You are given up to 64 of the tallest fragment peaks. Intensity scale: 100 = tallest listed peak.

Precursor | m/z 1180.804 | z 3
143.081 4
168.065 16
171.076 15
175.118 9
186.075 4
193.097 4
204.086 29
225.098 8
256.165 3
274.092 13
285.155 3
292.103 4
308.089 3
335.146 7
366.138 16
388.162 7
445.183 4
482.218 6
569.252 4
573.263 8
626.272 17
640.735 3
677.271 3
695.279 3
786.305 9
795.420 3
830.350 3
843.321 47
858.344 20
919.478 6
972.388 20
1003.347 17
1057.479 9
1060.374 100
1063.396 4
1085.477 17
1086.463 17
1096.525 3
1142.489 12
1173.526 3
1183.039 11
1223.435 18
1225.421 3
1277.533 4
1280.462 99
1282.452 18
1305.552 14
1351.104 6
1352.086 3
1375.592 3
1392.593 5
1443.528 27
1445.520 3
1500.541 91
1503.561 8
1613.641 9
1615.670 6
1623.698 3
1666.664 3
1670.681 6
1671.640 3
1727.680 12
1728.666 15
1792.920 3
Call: SHYGSYYGGLGYSC[Carbamidomethyl]GGFGGLGYGYGC[Carbamidomethyl]GC[Carbamidomethyl]GSFC[Carbamidomethyl]R
Reliability: 0.99
Modifications: carbamidomethylation on C14, carbamidomethylation on C26, carbamidomethylation on C28 and carbamidomethylation on C32; Explained intensity: 71%; Bond coverage: 26 of 32; Order not shown by the fragments: S1-H2, S5-Y6, C14-G16
Fragment matches: 175.12 (y1) | 335.15 (y2) | 482.22 (y3) | 569.25 (y4) | 626.27 (y5) | 786.31 (y6) | 843.32 (y7) | 1003.35 (y8) | 1060.37 (y9) | 1223.44 (y10) | 1280.46 (y11) | 640.74 (y11++) | 1443.53 (y12) | 1500.54 (y13) | 1613.64 (y14) | 1727.68 (y16) | 225.10 (b2) | 388.16 (b3) | 445.18 (b4) | 695.28 (b6) | 858.34 (b7) | 972.39 (b9) | 1085.48 (b10) | 1142.49 (b11) | 1305.55 (b12) | 1392.59 (b13) | 1666.66 (b16) | 677.27 (b6-H2O) | 830.35 (a7) | 1057.48 (a10) | 285.16 (int(GGLG))

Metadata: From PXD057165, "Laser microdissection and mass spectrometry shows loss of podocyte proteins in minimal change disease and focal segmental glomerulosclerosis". Organism of origin: Homo sapiens. The protein sample was treated with trypsin for digestion. Which instrument? Q Exactive.